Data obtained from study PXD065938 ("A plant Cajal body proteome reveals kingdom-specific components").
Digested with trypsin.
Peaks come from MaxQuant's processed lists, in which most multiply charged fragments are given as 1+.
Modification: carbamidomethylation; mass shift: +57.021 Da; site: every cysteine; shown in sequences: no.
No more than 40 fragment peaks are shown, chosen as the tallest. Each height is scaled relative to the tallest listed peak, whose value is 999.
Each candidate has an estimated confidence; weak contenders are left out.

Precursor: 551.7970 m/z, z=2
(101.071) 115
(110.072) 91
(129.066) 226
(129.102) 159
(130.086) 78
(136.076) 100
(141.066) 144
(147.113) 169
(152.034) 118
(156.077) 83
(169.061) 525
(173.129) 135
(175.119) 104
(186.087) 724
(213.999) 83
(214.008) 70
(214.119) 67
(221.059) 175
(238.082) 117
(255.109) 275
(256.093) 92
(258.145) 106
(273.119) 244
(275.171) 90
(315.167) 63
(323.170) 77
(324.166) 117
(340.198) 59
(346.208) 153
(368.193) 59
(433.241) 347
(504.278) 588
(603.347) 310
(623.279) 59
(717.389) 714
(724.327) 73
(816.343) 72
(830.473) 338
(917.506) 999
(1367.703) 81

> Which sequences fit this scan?
GQSLNVASAQK (99%)

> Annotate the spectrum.
101.07 [immonium Q]; 129.10 [y1-H2O]; 130.09 [y1-NH3]; 147.11 [y1]; 169.06 [b2-NH3]; 186.09 [b2]; 214.12 [internal NV]; 255.11 [b3-H2O]; 256.09 [b3-NH3]; 258.15 [y2-NH3]; 273.12 [b3]; 275.17 [y2]; 315.17 [internal SLN]; 346.21 [y3]; 368.19 [b4-H2O]; 433.24 [y4]; 504.28 [y5]; 603.35 [y6]; 717.39 [y7]; 830.47 [y8]; 917.51 [y9]

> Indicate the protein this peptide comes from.
Clustered mitochondria protein homolog (LOC104215106, A0A1U7VMR5, Nicotiana sylvestris), residues 1250 to 1260; it is shared, with other genes numbering 2.

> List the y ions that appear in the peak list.
y1, y2, y3, y4, y5, y6, y7, y8 and y9.

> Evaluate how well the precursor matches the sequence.
The calculated m/z comes out at 551.7962, for an error of +1.5 ppm.

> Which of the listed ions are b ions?
b2 and b3.